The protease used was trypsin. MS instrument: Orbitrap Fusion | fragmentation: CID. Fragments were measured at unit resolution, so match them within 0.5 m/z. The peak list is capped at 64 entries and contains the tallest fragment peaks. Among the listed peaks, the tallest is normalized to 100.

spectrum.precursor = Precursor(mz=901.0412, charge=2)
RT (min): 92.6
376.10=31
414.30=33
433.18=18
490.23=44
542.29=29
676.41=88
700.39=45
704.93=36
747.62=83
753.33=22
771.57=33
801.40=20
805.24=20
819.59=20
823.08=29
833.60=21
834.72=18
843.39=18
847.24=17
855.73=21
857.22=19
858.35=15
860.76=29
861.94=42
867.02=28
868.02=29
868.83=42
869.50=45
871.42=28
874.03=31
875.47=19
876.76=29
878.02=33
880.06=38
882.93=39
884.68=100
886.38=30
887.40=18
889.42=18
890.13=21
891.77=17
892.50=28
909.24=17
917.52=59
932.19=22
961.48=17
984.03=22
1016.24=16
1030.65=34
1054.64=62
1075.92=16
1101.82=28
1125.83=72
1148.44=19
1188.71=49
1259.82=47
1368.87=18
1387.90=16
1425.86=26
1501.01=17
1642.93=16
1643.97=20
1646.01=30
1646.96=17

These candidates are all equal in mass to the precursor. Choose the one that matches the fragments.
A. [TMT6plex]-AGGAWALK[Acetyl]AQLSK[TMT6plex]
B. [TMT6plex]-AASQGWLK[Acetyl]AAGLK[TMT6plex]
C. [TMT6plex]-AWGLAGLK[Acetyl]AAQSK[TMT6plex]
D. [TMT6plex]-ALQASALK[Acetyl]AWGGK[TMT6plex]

D fits best. A count of matched b and y ions gives 4 for A, 4 for B, 4 for C and 21 for D.

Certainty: high
Peak labels:
- y1, 376.10
- y2, 433.18
- y3, 490.23
- y4, 676.41
- y5, 747.62
- y6, 917.52
- y7, 1030.65
- y8, 1101.82
- y9, 1188.71
- y10, 1259.82
- y11, 1387.90
- y12, 1501.01
- b2, 414.30
- b3, 542.29
- b5, 700.39
- b6, 771.57
- b7, 884.68
- b8, 1054.64
- b9, 1125.83
- b11, 1368.87
- b12, 1425.86
- b6-H2O, 753.33